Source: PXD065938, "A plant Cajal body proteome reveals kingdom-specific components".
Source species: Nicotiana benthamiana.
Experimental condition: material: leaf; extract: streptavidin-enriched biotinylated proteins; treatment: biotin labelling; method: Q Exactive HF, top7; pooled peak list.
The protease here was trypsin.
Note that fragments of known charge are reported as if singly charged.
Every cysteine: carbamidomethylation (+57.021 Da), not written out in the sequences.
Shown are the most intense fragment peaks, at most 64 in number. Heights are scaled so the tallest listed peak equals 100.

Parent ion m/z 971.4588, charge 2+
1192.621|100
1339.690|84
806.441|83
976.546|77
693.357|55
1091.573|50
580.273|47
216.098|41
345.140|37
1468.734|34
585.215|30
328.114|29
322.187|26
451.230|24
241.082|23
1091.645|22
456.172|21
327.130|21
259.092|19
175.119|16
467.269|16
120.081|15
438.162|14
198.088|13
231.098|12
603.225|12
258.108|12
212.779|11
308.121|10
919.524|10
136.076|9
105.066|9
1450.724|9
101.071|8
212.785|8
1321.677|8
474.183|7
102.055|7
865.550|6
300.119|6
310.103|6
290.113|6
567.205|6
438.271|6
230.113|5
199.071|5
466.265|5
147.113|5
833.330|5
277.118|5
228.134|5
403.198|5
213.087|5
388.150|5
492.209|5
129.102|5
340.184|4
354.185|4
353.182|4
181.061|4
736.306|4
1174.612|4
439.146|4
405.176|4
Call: EESQEFTDGIIIEEFR, 99%
Formula: C85H128N20O32
Theoretical neutral mass: 1940.9004 Da
Mass error: +1.4 ppm
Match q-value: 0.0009
From protein: GrpE protein homolog (LOC104242312, A0A1U7Y146)
Protein positions: 262-277
Order not shown by the fragments: S3-Q4
Assignments:
1192.621|100 "y10"
1339.690|84 "y11"
806.441|83 "y6"
976.546|77 "y8"
693.357|55 "y5"
1091.573|50 "y9"
580.273|47 "y4"
216.098|41 "internal SQ"
345.140|37 "internal ESQ"
1468.734|34 "y12"
585.215|30 "b5-H2O"
328.114|29 "b3-H2O"
322.187|26 "y2"
451.230|24 "y3"
241.082|23 "b2-H2O"
1091.645|22 "none"
456.172|21 "b4-H2O"
327.130|21 "internal ESQ-H2O"
259.092|19 "b2"
175.119|16 "y1"
467.269|16 "none"
120.081|15 "immonium F"
438.162|14 "none"
198.088|13 "internal SQ-H2O"
231.098|12 "a2"
603.225|12 "b5"
258.108|12 "internal QE"
212.779|11 "none"
308.121|10 "none"
919.524|10 "y7"
136.076|9 "none"
105.066|9 "none"
1450.724|9 "y12-H2O"
101.071|8 "immonium Q"
212.785|8 "none"
1321.677|8 "y11-H2O"
474.183|7 "b4"
102.055|7 "a1"
865.550|6 "none"
300.119|6 "none"
310.103|6 "none"
290.113|6 "none"
567.205|6 "none"
438.271|6 "none"
230.113|5 "internal QE-CO"
199.071|5 "none"
466.265|5 "none"
147.113|5 "none"
833.330|5 "b7-H2O"
277.118|5 "internal EF"
228.134|5 "none"
403.198|5 "none"
213.087|5 "none"
388.150|5 "none"
492.209|5 "internal SQEF"
129.102|5 "none"
340.184|4 "none"
354.185|4 "none"
353.182|4 "none"
181.061|4 "none"
736.306|4 "none"
1174.612|4 "y10-H2O"
439.146|4 "none"
405.176|4 "internal QEF"